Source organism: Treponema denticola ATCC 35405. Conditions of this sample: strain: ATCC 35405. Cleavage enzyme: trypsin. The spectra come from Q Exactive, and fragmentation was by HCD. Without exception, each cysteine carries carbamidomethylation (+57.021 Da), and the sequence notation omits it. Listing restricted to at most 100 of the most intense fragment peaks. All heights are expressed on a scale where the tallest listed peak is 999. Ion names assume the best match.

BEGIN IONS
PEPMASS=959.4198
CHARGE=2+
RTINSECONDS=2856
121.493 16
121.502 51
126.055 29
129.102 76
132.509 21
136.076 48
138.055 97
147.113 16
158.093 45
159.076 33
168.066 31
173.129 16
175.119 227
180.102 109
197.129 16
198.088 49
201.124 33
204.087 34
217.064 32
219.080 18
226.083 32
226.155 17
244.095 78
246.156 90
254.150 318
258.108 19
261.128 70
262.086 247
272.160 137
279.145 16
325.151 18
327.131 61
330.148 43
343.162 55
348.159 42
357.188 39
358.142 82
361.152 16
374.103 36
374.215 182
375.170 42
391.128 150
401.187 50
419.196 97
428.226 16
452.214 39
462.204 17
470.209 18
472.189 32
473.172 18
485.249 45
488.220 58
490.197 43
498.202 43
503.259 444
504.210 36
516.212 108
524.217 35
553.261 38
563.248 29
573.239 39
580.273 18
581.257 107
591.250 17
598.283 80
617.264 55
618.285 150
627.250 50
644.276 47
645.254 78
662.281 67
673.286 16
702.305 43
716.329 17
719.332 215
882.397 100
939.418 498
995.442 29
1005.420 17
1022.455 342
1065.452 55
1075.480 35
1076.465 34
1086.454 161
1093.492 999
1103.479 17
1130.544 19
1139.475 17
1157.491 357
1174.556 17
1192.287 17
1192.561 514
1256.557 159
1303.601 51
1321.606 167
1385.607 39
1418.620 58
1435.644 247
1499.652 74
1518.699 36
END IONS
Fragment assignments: 175.119 is y1 +R | 246.156 is y2 +A | 374.215 is y3 +Q | 503.259 is y4 +E | 618.285 is y5 +D | 719.332 is y6 +T | 882.397 is y7 +Y | 939.418 is y8 +G | 470.209 is y8(2+) | 1086.454 is y9 +M[Oxidation] | 1157.491 is y10 +A | 1256.557 is y11 +V | 1385.607 is y12 +E | 1499.652 is y13 +N | 159.076 is b2 +AS | 272.160 is b3 +L | 419.196 is b4 +M[Oxidation] | 662.281 is b6 +NE | 158.093 is y1-NH3 | 357.188 is y3-NH3 | 485.249 is y4-H2O | 702.305 is y6-NH3 | 1022.455 is y9-CH4SO | 1093.492 is y10-CH4SO | 1139.475 is y10-H2O | 1192.561 is y11-CH4SO | 1321.606 is y12-CH4SO | 1435.644 is y13-CH4SO | 254.150 is b3-H2O | 401.187 is b4-H2O | 516.212 is b5-NH3 | 598.283 is b6-CH4SO | 644.276 is b6-H2O | 645.254 is b6-NH3 | 173.129 is int SL-CO | 201.124 is int SL | 219.080 is int AM[Oxidation] | 226.083 is int NE-H2O | 244.095 is int NE | 258.108 is int EQ | 261.128 is int LM[Oxidation] | 262.086 is int M[Oxidation]N | 325.151 is int NEV-H2O | 330.148 is int SLM[Oxidation]-H2O | 343.162 is int NEV | 348.159 is int SLM[Oxidation] | 375.170 is int LM[Oxidation]N | 391.128 is int M[Oxidation]NE | 462.204 is int SLM[Oxidation]N | 490.197 is int M[Oxidation]NEV | 504.210 is int LM[Oxidation]NE | 136.076 is immonium Y
Best candidate: ASLM[Oxidation]NEVAM[Oxidation]GYTDEQAR (confidence 99%)
Mods: oxidation on M4 and oxidation on M9; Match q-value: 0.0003; Protein match: Glutamate synthase (NADPH), homotetrameric (gltA, Q73QN6); Residues: 55-71; Residues whose order the peaks leave open: A1-S2